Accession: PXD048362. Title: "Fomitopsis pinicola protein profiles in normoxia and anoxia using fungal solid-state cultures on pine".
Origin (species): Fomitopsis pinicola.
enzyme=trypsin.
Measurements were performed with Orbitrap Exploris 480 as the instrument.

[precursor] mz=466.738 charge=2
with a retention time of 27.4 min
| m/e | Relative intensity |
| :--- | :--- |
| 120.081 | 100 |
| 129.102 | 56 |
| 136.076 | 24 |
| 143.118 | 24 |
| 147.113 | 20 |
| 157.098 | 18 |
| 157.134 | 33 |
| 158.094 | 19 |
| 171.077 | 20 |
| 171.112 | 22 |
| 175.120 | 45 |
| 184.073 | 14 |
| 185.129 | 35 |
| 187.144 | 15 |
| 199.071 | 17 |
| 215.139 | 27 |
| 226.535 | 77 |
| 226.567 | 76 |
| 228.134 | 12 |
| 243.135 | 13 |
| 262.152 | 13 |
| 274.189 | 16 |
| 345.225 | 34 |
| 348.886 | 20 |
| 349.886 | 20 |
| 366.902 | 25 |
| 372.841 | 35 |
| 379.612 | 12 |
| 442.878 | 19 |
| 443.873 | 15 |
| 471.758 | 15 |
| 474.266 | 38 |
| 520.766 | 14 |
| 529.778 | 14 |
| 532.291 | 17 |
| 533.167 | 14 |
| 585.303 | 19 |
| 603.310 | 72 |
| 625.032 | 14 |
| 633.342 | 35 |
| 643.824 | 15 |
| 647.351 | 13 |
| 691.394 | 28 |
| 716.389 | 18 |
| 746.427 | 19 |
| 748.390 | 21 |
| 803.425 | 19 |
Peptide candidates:
  ESLEEAVR	near certain
Calculated monoisotopic mass: 931.4611 Da
Intensity explained: 23%
From protein: asparagine synthase (glutamine-hydrolyzing) (FOMPIDRAFT_1154940, S8FYJ7)
Position in protein: 223-230
Labelled peaks:
| m/z | ion |
|---|---|
| 603.310 | y5 |
| 175.120 | y1 |
| 474.266 | y4 |
| 345.225 | y3 |
| 585.303 | y5-18 |
| 158.094 | y1-17 |
| 803.425 | y7 |
| 716.389 | y6 |
| 199.071 | b2-18 |
| 274.189 | y2 |